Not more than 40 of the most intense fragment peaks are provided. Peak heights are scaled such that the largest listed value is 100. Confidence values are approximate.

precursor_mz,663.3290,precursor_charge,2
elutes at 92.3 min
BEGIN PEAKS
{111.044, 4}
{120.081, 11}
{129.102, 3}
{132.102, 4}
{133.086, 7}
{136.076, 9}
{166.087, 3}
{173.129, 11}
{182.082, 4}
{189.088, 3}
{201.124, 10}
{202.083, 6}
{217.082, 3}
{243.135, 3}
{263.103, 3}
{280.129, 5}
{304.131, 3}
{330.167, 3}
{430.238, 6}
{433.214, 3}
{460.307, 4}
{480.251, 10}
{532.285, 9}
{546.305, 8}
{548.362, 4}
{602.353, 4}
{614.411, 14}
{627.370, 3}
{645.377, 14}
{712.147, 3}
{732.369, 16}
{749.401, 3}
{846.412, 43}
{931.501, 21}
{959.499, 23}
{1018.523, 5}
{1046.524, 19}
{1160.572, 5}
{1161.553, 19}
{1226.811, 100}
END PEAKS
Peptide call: REFLGENISNF (very strong, 99%)
Modified residues: none
Theoretical neutral mass: 1324.6412 Da
Error: +1.7 ppm
Bond coverage: 6 of 10
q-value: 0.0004
Residues whose order the peaks leave open: R1-L4, G5-E6
Peak annotations:
120.081  imm(F)
166.087  y(1)
263.103  y(2)-NH3
280.129  y(2)
546.305  b(4)
732.369  b(6)
846.412  b(7)
931.501  a(8)
959.499  b(8)
1046.524  b(9)
1160.572  b(10)

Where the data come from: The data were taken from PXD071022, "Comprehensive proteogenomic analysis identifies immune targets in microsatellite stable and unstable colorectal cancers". The sample was obtained from Homo sapiens. No enzymatic digestion preceded the measurement of these peptides. Spectrometer: Orbitrap Ascend.